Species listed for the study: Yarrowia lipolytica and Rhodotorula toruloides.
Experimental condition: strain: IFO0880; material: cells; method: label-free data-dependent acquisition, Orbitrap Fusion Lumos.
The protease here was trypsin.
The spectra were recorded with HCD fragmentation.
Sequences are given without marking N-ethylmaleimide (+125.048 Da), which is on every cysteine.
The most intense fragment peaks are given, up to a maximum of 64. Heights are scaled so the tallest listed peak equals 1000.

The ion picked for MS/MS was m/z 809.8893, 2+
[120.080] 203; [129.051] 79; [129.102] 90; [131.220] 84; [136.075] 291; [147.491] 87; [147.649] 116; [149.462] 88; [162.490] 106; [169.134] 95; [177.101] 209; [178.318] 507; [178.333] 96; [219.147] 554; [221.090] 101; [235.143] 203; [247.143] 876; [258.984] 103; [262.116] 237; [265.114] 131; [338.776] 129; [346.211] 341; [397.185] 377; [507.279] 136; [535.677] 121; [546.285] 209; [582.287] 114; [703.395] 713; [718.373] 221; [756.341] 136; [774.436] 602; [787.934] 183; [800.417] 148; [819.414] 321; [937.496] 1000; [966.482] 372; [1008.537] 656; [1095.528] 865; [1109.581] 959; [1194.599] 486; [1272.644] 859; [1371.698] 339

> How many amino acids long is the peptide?
15 amino acid residues.

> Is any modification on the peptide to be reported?
No.

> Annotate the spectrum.
imm(F) 120.080 | y1-H2O 129.102 | imm(Y) 136.075 | a2 177.101 | b3 262.116 | y3 346.211 | y5 546.285 | y7 718.373 | y8 819.414 | y9 966.482 | y10 1095.528 | y11 1194.599

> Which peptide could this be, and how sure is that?
GFGYVEFTTAEAAQK (confident, 99%)
Further peaks fit a co-eluting peptide: FVVYTAYAPVSTATK (2+), giving b2 247.143 | y5 507.279 | y7 703.395 | y8 774.436 | y9 937.496 | y10 1008.537 | y11 1109.581 | y12 1272.644